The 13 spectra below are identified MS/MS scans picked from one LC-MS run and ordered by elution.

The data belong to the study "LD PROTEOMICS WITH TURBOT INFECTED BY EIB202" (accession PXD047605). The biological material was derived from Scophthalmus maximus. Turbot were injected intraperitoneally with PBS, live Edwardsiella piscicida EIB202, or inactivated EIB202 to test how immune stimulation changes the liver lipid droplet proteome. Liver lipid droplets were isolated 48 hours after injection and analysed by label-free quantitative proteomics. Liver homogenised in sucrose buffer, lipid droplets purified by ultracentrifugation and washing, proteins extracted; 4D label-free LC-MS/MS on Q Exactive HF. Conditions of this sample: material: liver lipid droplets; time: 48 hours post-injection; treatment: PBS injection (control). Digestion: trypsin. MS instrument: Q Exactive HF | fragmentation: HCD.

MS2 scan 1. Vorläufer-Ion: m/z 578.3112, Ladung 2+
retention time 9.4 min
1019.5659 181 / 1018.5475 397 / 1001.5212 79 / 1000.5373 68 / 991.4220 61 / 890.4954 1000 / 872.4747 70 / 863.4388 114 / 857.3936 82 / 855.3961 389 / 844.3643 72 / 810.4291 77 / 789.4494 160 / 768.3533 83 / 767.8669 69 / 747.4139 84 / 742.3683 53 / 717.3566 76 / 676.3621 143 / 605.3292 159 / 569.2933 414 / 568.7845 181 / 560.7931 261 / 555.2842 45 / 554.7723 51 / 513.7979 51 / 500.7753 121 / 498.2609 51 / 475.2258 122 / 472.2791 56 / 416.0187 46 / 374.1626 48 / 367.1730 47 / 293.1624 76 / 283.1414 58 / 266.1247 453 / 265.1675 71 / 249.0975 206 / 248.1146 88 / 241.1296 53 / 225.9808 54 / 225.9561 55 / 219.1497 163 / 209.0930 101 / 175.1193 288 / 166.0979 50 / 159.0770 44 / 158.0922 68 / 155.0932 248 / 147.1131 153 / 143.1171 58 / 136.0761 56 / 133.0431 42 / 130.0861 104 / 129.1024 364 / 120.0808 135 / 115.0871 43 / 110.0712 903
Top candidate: HQTLATLSER, high
Mods: none | Formula: C48H82N16O17 | Calculated monoisotopic mass: 1154.6044 Da | Bond coverage: 6 of 9 | Precursor neutral mass: 1154.608 Da
Fragment annotation: 175.1193 is y1 | 605.3292 is y5 | 676.3621 is y6 | 789.4494 is y7 | 890.4954 is y8 | 1018.5475 is y9 | 266.1247 is b2 | 367.1730 is b3 | 158.0922 is y1-NH3 | 374.1626 is y3-NH3 | 872.4747 is y8-H2O | 1000.5373 is y9-H2O | 1001.5212 is y9-NH3 | 500.7753 is y9-H2O²⁺ | 248.1146 is b2-H2O | 249.0975 is b2-NH3 | 747.4139 is b7-H2O | 110.0712 is imm(H)

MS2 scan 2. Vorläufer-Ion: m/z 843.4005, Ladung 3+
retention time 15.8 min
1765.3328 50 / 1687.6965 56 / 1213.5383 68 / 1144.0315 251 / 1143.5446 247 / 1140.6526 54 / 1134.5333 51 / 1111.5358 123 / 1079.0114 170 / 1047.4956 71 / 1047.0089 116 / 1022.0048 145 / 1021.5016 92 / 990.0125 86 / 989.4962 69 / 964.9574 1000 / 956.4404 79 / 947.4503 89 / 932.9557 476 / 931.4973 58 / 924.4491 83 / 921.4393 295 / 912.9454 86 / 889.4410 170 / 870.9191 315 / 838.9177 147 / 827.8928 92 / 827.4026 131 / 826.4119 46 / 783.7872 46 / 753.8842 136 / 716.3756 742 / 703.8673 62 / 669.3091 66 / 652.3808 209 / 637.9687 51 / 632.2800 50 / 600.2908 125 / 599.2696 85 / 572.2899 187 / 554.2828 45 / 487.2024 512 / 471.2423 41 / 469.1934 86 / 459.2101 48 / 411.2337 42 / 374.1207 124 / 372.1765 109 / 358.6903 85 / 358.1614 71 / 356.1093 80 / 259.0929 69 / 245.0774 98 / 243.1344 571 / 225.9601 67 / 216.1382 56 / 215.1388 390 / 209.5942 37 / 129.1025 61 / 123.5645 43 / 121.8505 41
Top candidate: LEEDISTSM[Oxidation]TNSTATSKPPVTM[Oxidation]R, fairly high
Mods: oxidation on M9 and oxidation on M22 | Formula: C102H174N28O42S2 | Calculated monoisotopic mass: 2527.1782 Da | Bond coverage: 10 of 22 | Precursor neutral mass: 2527.180 Da
Fragment annotation: 716.3756 is y6 | 358.6903 is y6²⁺ | 931.4973 is y8 | 753.8842 is y14²⁺ | 827.4026 is y15²⁺ | 870.9191 is y16²⁺ | 921.4393 is y17²⁺ | 964.9574 is y18²⁺ | 1021.5016 is y19²⁺ | 1079.0114 is y20²⁺ | 1143.5446 is y21²⁺ | 243.1344 is b2 | 372.1765 is b3 | 487.2024 is b4 | 600.2908 is b5 | 652.3808 is y6-CH4SO | 838.9177 is y16-CH4SO²⁺ | 889.4410 is y17-CH4SO²⁺ | 932.9557 is y18-CH4SO²⁺ | 956.4404 is y18-NH3²⁺ | 989.4962 is y19-CH4SO²⁺ | 1047.0089 is y20-CH4SO²⁺ | 1111.5358 is y21-CH4SO²⁺ | 1134.5333 is y21-H2O²⁺ | 469.1934 is b4-H2O | 669.3091 is b6-H2O | 215.1388 is a2 | 459.2101 is a4 | 572.2899 is a5 | 245.0774 is int ED | 259.0929 is int EE | 356.1093 is int EED-H2O | 358.1614 is int EDI | 374.1207 is int EED | 1022.0048 is y19²⁺ M+1

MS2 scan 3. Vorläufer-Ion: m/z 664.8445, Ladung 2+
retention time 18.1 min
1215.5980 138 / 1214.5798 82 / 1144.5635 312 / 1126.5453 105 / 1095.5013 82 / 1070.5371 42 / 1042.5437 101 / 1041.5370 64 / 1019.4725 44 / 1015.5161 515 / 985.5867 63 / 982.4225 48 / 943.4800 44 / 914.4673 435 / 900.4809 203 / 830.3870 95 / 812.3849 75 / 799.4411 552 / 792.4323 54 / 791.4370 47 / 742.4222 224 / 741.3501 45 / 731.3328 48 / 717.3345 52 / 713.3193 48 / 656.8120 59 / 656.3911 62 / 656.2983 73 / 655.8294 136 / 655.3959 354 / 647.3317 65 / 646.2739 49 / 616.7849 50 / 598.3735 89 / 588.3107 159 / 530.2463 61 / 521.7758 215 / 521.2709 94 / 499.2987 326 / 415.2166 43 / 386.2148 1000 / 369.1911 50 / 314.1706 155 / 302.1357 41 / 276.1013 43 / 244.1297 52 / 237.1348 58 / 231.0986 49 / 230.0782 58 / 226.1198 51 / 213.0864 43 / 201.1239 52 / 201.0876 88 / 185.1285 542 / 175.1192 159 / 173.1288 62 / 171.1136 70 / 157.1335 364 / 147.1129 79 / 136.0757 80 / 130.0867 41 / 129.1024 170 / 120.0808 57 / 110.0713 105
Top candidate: LAETDGSGVIPNR, high
Mods: none | Formula: C55H93N17O21 | Calculated monoisotopic mass: 1327.6732 Da | Bond coverage: 11 of 12 | Precursor neutral mass: 1327.674 Da
Fragment annotation: 175.1192 is y1 | 386.2148 is y3 | 499.2987 is y4 | 598.3735 is y5 | 655.3959 is y6 | 742.4222 is y7 | 799.4411 is y8 | 914.4673 is y9 | 1015.5161 is y10 | 1144.5635 is y11 | 1215.5980 is y12 | 185.1285 is b2 | 314.1706 is b3 | 415.2166 is b4 | 530.2463 is b5 | 830.3870 is b9 | 943.4800 is b10 | 369.1911 is y3-NH3 | 1126.5453 is y11-H2O | 656.2983 is b7-H2O | 713.3193 is b8-H2O | 812.3849 is b9-H2O | 157.1335 is a2 | 201.0876 is int AE | 213.0864 is int ET-H2O | 226.1198 is int SGV-H2O | 231.0986 is int ET | 244.1297 is int SGV | 302.1357 is int AET

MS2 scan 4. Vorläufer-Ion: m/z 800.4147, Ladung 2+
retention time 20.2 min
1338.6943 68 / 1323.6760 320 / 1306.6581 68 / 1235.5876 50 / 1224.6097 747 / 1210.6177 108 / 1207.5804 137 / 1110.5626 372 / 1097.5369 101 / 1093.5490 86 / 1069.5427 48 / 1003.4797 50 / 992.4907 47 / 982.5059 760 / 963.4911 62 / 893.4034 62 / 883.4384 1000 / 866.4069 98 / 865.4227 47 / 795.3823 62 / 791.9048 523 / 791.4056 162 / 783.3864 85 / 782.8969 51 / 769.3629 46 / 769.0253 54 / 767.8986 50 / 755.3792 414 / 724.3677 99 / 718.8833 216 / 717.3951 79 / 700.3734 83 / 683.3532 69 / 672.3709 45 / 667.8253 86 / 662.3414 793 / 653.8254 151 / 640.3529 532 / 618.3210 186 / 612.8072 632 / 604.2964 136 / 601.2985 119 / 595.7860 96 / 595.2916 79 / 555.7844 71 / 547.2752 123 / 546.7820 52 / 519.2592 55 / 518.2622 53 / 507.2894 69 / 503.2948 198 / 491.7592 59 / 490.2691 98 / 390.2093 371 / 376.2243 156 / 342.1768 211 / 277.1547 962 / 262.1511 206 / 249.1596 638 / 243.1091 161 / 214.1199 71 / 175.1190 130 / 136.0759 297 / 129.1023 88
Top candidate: YLVNQVQDHIQSR, high
Mods: none | Formula: C69H110N22O22 | Calculated monoisotopic mass: 1598.8165 Da | Bond coverage: 12 of 12 | Precursor neutral mass: 1598.815 Da
Fragment annotation: 175.1190 is y1 | 262.1511 is y2 | 390.2093 is y3 | 503.2948 is y4 | 640.3529 is y5 | 755.3792 is y6 | 883.4384 is y7 | 982.5059 is y8 | 491.7592 is y8²⁺ | 1110.5626 is y9 | 555.7844 is y9²⁺ | 1224.6097 is y10 | 612.8072 is y10²⁺ | 1323.6760 is y11 | 662.3414 is y11²⁺ | 718.8833 is y12²⁺ | 277.1547 is b2 | 376.2243 is b3 | 490.2691 is b4 | 618.3210 is b5 | 717.3951 is b6 | 1097.5369 is b9 | 1210.6177 is b10 | 865.4227 is y7-H2O | 866.4069 is y7-NH3 | 546.7820 is y9-H2O²⁺ | 547.2752 is y9-NH3²⁺ | 1207.5804 is y10-NH3 | 604.2964 is y10-NH3²⁺ | 1306.6581 is y11-NH3 | 653.8254 is y11-NH3²⁺ | 601.2985 is b5-NH3 | 700.3734 is b6-NH3 | 249.1596 is a2 | 1069.5427 is a9 | 791.4056 is precursor-H2O²⁺ | 791.9048 is precursor-NH3²⁺ | 214.1199 is int VN | 243.1091 is int NQ | 342.1768 is int VNQ | 136.0759 is imm(Y)

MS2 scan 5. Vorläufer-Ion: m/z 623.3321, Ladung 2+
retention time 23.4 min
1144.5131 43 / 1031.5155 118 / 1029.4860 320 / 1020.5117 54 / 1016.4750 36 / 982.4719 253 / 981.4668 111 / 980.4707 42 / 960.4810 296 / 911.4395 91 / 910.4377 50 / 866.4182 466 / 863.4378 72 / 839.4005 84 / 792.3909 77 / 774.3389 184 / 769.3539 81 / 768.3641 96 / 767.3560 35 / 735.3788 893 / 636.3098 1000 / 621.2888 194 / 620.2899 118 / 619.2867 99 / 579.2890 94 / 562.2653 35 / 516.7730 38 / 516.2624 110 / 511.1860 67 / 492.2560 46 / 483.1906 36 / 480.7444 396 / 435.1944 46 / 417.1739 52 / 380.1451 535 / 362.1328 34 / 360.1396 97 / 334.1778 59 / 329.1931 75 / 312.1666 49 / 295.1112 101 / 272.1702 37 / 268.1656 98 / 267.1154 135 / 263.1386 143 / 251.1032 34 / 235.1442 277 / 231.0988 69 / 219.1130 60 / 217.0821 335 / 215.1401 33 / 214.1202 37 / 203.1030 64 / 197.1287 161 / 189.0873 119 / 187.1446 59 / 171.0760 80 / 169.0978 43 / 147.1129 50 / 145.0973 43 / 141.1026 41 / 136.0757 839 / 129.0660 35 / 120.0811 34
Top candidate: LTAPAC[Carbamidomethyl]SEVGLK, fairly high
Mods: carbamidomethylation on C6 | Formula: C53H92N14O18S | Calculated monoisotopic mass: 1244.6435 Da | Bond coverage: 4 of 11 | Precursor neutral mass: 1244.650 Da
Fragment annotation: 147.1129 is y1 | 792.3909 is y7 | 960.4810 is y9 | 480.7444 is y9²⁺ | 1031.5155 is y10 | 516.2624 is y10²⁺ | 215.1401 is b2 | 197.1287 is b2-H2O | 268.1656 is b3-H2O | 187.1446 is a2

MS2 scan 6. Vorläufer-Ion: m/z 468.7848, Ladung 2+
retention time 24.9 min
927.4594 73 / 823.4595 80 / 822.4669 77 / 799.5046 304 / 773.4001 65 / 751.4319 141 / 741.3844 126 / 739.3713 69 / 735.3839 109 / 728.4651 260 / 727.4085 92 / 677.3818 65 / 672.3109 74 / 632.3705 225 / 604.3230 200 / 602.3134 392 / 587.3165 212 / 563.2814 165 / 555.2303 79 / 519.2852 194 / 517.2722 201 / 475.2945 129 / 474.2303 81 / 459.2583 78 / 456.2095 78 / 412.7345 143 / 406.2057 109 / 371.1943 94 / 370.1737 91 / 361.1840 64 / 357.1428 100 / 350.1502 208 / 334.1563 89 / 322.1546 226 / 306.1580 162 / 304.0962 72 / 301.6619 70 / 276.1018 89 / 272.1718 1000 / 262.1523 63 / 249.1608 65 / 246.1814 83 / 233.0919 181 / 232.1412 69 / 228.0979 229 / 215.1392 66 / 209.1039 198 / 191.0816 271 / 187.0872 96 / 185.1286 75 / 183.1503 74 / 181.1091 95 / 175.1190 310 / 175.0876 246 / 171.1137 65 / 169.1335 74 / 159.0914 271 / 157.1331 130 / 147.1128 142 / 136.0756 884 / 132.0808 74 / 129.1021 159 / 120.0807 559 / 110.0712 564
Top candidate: HADVLLLR, fairly high
Mods: none | Formula: C42H73N13O11 | Calculated monoisotopic mass: 935.5553 Da | Bond coverage: 3 of 7 | Precursor neutral mass: 935.555 Da
Fragment annotation: 175.1190 is y1 | 728.4651 is y6 | 799.5046 is y7 | 209.1039 is b2 | 181.1091 is a2 | 110.0712 is imm(H)

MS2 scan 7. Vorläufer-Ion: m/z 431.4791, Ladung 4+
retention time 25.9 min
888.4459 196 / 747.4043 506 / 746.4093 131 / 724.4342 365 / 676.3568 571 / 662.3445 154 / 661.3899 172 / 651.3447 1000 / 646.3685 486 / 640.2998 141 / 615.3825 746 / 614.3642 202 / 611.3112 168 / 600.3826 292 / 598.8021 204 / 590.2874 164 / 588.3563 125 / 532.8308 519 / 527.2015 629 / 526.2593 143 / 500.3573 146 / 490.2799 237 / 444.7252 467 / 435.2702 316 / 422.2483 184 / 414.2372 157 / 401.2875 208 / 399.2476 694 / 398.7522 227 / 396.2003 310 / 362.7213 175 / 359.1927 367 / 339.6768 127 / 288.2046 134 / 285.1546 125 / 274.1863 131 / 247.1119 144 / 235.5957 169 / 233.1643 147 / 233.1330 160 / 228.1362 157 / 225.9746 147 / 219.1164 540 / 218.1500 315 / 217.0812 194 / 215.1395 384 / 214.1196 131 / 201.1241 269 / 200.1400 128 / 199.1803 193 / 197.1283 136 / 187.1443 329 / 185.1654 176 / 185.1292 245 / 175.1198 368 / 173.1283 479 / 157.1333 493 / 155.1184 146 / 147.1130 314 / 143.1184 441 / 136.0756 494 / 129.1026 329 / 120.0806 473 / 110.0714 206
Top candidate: SSILTGLYPHNHEVR, fairly high
Mods: none | Formula: C76H119N23O23 | Calculated monoisotopic mass: 1721.8849 Da | Bond coverage: 6 of 14 | Precursor neutral mass: 1721.887 Da
Fragment annotation: 175.1198 is y1 | 274.1863 is y2 | 396.2003 is y6²⁺ | 888.4459 is y7 | 444.7252 is y7²⁺ | 526.2593 is y8²⁺ | 611.3112 is y10²⁺ | 110.0714 is imm(H) | 136.0756 is imm(Y)

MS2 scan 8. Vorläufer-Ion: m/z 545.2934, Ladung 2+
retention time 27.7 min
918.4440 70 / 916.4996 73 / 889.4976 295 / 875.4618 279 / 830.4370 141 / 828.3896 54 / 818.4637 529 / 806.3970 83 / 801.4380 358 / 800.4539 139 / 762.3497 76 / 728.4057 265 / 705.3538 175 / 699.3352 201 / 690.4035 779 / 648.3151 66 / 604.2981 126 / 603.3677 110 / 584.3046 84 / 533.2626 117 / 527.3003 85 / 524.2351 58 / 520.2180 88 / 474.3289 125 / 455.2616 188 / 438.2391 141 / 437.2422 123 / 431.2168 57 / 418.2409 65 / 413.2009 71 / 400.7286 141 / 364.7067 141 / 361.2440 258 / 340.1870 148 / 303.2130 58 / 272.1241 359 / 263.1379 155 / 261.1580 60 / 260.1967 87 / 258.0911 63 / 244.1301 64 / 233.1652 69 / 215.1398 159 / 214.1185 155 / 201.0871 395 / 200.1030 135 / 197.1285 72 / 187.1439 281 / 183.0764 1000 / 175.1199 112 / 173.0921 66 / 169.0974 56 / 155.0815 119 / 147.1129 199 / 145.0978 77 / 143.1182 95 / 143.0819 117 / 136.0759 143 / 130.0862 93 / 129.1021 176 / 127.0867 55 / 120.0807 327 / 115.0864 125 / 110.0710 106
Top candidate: [Acetyl]-SAAQSEITLK, high
Mods: acetylation on the N-terminus | Formula: C46H80N12O18 | Calculated monoisotopic mass: 1088.5714 Da | Bond coverage: 8 of 9 | From protein: Interferon-inducible protein 56 (SMAX5B_009236, A0A2U9C330) | Precursor neutral mass: 1088.572 Da
Fragment annotation: 147.1129 is y1 | 260.1967 is y2 | 361.2440 is y3 | 474.3289 is y4 | 603.3677 is y5 | 690.4035 is y6 | 818.4637 is y7 | 889.4976 is y8 | 201.0871 is b2 | 272.1241 is b3 | 129.1021 is y1-H2O | 130.0862 is y1-NH3 | 800.4539 is y7-H2O | 801.4380 is y7-NH3 | 400.7286 is y7-H2O²⁺ | 183.0764 is b2-H2O | 173.0921 is a2 | 244.1301 is a3 | 115.0864 is int AA-CO | 143.0819 is int AA | 187.1439 is int IT-CO | 197.1285 is int IT-H2O | 200.1030 is int AQ | 215.1398 is int IT | 431.2168 is int SEIT

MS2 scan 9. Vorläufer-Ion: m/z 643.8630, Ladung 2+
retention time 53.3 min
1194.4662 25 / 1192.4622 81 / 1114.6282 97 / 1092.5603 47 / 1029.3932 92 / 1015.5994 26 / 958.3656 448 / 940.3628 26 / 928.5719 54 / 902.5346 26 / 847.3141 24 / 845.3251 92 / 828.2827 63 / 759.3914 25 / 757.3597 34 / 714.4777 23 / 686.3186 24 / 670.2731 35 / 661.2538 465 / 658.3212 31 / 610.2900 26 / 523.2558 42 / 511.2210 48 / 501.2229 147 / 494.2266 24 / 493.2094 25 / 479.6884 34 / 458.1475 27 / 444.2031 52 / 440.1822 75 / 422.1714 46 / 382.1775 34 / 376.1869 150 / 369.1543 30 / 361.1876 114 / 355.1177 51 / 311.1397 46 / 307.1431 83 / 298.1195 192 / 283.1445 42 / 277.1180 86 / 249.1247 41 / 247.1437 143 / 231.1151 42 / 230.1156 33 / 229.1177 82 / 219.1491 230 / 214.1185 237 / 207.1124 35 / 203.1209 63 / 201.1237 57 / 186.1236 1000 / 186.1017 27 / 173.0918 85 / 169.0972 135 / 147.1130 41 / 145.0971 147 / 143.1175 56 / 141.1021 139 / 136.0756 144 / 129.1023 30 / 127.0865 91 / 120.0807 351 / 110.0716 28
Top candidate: TAGEDVELLVLK, fairly high
Mods: none | Formula: C57H99N13O20 | Calculated monoisotopic mass: 1285.7129 Da | Bond coverage: 5 of 11 | Precursor neutral mass: 1285.711 Da
Fragment annotation: 147.1130 is y1 | 714.4777 is y6 | 928.5719 is y8 | 1114.6282 is y10 | 173.0918 is b2 | 230.1156 is b3 | 129.1023 is y1-H2O | 145.0971 is a2

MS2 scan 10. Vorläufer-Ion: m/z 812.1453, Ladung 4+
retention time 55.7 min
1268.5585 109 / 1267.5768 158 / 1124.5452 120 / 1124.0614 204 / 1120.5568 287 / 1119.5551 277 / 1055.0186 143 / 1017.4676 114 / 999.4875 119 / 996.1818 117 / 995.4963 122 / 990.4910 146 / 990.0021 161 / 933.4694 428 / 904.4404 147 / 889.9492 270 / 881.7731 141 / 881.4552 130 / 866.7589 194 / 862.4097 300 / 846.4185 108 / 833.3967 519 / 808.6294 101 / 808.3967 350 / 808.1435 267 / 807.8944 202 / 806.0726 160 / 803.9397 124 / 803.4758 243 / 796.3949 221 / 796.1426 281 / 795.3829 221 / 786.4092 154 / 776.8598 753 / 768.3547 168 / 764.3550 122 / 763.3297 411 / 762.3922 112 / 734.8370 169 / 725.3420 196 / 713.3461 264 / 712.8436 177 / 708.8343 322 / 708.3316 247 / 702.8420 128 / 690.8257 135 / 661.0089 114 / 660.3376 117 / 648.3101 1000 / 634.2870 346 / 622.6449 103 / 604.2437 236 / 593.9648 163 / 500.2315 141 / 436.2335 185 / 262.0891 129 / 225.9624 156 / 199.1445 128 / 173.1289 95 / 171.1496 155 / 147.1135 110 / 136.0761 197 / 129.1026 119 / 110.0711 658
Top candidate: NM[Oxidation]DNIKATYAELSILHSDTLHVDPDNFR, fairly high
Mods: oxidation on M2 | Formula: C140H217N39O48S | Calculated monoisotopic mass: 3244.5459 Da | Bond coverage: 13 of 27 | Precursor neutral mass: 3244.552 Da
Fragment annotation: 436.2335 is y3 | 648.3101 is y5 | 763.3297 is y6 | 862.4097 is y7 | 500.2315 is y8²⁺ | 708.3316 is y12²⁺ | 776.8598 is y13²⁺ | 833.3967 is y14²⁺ | 889.9492 is y15²⁺ | 933.4694 is y16²⁺ | 622.6449 is y16³⁺ | 990.0021 is y17²⁺ | 660.3376 is y17³⁺ | 881.4552 is y23³⁺ | 995.4963 is y26³⁺ | 262.0891 is b2 | 604.2437 is b5 | 1267.5768 is b11 | 634.2870 is b11²⁺ | 690.8257 is b12²⁺ | 1124.0614 is b20²⁺ | 795.3829 is b21³⁺ | 866.7589 is b23³⁺ | 768.3547 is y13-NH3²⁺ | 725.3420 is b13-H2O²⁺ | 796.1426 is precursor-CH4SO⁴⁺ | 807.8944 is precursor-NH3⁴⁺ | 110.0711 is imm(H) | 136.0761 is imm(Y) | 708.8343 is y12²⁺ M+1 | 796.3949 is precursor-CH4SO⁴⁺ M+1 | 808.1435 is precursor-NH3⁴⁺ M+1 | 808.3967 is precursor-NH3⁴⁺ M+2

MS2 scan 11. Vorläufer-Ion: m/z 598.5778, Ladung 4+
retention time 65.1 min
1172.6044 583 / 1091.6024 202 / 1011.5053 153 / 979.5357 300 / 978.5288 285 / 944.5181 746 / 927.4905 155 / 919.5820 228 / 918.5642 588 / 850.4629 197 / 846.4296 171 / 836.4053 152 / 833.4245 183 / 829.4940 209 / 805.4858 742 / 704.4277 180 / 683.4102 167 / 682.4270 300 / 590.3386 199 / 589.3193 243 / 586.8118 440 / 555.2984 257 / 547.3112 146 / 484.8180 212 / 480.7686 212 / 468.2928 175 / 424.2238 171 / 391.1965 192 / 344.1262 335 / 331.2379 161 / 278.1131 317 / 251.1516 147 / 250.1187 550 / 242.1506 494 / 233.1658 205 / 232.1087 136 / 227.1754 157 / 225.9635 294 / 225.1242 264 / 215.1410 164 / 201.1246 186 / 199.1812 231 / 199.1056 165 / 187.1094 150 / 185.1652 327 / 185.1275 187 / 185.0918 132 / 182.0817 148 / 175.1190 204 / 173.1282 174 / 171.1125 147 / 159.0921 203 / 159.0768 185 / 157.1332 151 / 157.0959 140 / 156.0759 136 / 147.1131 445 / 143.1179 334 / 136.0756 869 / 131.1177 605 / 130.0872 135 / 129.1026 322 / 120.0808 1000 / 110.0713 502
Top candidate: LQGTSIQHILQPMDFTLHLAK, high
Mods: none | Formula: C108H175N29O30S | Calculated monoisotopic mass: 2390.2780 Da | Bond coverage: 11 of 20 | Precursor neutral mass: 2390.282 Da
Fragment annotation: 147.1131 is y1 | 331.2379 is y3 | 468.2928 is y4 | 682.4270 is y6 | 829.4940 is y7 | 944.5181 is y8 | 1172.6044 is y10 | 586.8118 is y10²⁺ | 555.2984 is y14³⁺ | 242.1506 is b2 | 978.5288 is b9 | 1091.6024 is b10 | 129.1026 is y1-H2O | 130.0872 is y1-NH3 | 201.1246 is y2-NH3 | 927.4905 is y8-NH3 | 225.1242 is b2-NH3 | 424.2238 is b8-H2O²⁺ | 480.7686 is b9-H2O²⁺ | 846.4296 is b15-H2O²⁺ | 344.1262 is int PMD | 110.0713 is imm(H) | 120.0808 is imm(F) | 979.5357 is b9 M+1

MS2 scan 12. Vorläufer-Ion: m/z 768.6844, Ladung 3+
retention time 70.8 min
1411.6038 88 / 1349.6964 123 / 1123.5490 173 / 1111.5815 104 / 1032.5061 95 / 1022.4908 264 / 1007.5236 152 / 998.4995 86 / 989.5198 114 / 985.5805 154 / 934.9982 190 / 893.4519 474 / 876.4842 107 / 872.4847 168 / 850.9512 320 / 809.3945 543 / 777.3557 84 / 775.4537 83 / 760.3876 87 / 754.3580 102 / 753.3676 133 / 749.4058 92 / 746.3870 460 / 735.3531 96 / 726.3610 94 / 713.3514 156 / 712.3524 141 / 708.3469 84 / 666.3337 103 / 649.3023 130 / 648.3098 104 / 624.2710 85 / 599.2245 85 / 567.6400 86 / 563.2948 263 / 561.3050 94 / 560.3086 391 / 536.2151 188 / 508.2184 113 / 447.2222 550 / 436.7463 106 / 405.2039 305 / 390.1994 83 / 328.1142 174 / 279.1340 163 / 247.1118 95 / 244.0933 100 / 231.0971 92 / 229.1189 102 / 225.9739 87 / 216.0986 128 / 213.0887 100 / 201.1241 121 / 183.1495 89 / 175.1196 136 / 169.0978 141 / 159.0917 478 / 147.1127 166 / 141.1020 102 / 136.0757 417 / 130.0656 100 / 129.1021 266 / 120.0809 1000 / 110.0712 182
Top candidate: QGFGYLSPDDTTEFWLGNEK, high
Mods: none | Formula: C105H146N24O35 | Calculated monoisotopic mass: 2303.0382 Da | Bond coverage: 10 of 19 | Precursor neutral mass: 2303.031 Da
Fragment annotation: 147.1127 is y1 | 390.1994 is y3 | 447.2222 is y4 | 560.3086 is y5 | 746.3870 is y6 | 893.4519 is y7 | 1022.4908 is y8 | 1123.5490 is y9 | 666.3337 is b6 | 753.3676 is b7 | 1411.6038 is b13 | 129.1021 is y1-H2O | 130.0656 is y2-NH3²⁺ | 536.2151 is b5-NH3 | 648.3098 is b6-H2O | 649.3023 is b6-NH3 | 735.3531 is b7-H2O | 201.1241 is int LS | 213.0887 is int PD | 216.0986 is int NE-CO | 231.0971 is int TE | 244.0933 is int NE | 328.1142 is int PDD | 120.0809 is imm(F) | 136.0757 is imm(Y) | 159.0917 is imm(W)

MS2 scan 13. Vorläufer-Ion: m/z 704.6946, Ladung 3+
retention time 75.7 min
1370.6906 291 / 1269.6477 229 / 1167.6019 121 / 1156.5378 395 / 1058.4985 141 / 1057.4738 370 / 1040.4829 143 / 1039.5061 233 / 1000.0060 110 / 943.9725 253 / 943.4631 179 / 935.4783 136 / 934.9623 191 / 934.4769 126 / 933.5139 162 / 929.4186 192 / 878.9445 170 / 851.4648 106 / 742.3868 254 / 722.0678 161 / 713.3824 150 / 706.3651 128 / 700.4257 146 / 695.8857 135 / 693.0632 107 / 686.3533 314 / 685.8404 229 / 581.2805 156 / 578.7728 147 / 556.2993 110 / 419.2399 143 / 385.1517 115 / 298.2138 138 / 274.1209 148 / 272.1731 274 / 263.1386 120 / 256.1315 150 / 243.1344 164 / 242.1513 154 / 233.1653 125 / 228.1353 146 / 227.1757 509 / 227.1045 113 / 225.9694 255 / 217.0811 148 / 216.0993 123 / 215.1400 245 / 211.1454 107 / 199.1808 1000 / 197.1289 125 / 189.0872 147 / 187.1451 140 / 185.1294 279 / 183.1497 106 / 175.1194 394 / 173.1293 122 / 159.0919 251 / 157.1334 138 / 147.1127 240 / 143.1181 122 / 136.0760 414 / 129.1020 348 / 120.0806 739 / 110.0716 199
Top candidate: LLESWLTLVQDEEHFPR, high
Mods: none | Formula: C97H146N24O29 | Calculated monoisotopic mass: 2111.0688 Da | Bond coverage: 12 of 16 | Precursor neutral mass: 2111.062 Da
Fragment annotation: 175.1194 is y1 | 272.1731 is y2 | 419.2399 is y3 | 556.2993 is y4 | 929.4186 is y7 | 1057.4738 is y8 | 1156.5378 is y9 | 578.7728 is y9²⁺ | 1370.6906 is y11 | 685.8404 is y11²⁺ | 742.3868 is y12²⁺ | 878.9445 is y14²⁺ | 943.4631 is y15²⁺ | 1000.0060 is y16²⁺ | 227.1757 is b2 | 934.9623 is y15-NH3²⁺ | 199.1808 is a2 | 187.1451 is int LT-CO | 189.0872 is int ES-CO | 197.1289 is int LT-H2O | 215.1400 is int LT | 217.0811 is int ES | 228.1353 is int VQ | 243.1344 is int LE | 274.1209 is int SW | 110.0716 is imm(H) | 120.0806 is imm(F) | 159.0919 is imm(W) | 943.9725 is y15²⁺ M+1